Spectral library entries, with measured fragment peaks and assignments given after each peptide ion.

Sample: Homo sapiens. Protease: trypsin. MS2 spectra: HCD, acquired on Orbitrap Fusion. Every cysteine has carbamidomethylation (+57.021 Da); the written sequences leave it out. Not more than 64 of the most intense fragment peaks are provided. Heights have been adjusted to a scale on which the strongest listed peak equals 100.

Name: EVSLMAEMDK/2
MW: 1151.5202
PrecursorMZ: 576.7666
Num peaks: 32
129.102 4 y(1)-H2O
147.112 11 y(1)
156.100 4
173.128 26
173.450 9
178.053 12
183.112 31
201.089 7
201.123 87 a(2)
211.107 8 b(2)-H2O
229.118 13 b(2)
244.128 4 y(2)-H2O
262.139 17 y(2)
280.129 5
294.029 3
298.140 17 b(3)-H2O
332.127 16 internal MAE
332.166 5
365.218 14
383.229 11
393.174 31 y(3)
411.223 13 b(4)-H2O
447.153 6 internal AEMD
504.212 12 y(4)-H2O
514.228 5
522.224 29 y(4)
532.242 4
593.261 63 y(5)
724.300 100 y(6)
837.380 18 y(7)
924.419 83 y(8)
926.412 13
Confidence: 0.99

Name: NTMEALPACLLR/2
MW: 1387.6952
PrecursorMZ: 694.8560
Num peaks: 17
142.037 4
142.057 4
142.081 4
142.117 4
188.102 4 a(2)
216.098 8 b(2)
217.777 4
329.128 5 b(3)-H2O
332.128 5 internal MEA
529.216 5
632.351 5 y(5)
729.408 100 y(6)
842.494 28 y(7)
913.532 34 y(8)
1042.573 43 y(9)
1173.611 22 y(10)
1174.600 12
Confidence: 0.99